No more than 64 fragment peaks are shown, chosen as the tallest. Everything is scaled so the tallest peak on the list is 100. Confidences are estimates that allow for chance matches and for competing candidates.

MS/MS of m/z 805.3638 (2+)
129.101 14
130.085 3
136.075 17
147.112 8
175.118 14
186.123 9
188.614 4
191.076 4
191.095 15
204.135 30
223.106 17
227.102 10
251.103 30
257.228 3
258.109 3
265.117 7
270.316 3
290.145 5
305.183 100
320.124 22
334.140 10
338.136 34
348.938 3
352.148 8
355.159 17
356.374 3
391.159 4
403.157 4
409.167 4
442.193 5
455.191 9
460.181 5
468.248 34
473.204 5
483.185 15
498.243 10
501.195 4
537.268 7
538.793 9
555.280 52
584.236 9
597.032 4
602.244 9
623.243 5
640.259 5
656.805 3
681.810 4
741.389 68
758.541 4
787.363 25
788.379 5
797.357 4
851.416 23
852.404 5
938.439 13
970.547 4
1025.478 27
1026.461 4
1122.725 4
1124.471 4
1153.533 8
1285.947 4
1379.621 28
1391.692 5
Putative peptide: [+42.0106]-TSPEQSSPQQHADR - very strong
PTMs: acetylation on the N-terminus
Explained intensity: 16%
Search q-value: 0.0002
Source protein: Low molecular weight protein antigen 6 PH domain-containing protein (SRIMR7_14790, A0ABY3YZZ1)
Protein's organism: Streptomyces rimosus
Order taken from the database: T1-S2, P3-E4, P8-Q10, H11-A12
Identified fragments: y(12) 1379.621, y(9) 1025.478, y(7) 851.416, y(1) 175.118, y(8) 938.439, y(4) 498.243, y(10) 1153.533, y(2) 290.145, y(12)-17^2 681.810

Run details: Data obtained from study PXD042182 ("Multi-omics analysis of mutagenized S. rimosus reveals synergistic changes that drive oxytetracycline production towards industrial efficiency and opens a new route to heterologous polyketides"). Sample source (organism): Streptomyces rimosus subsp. rimosus. The sample: material: cells. The protease used was trypsin. Instrument of acquisition: Q Exactive HF. Processing: isotope clusters collapsed and converted to charge 1; other peaks left as measured.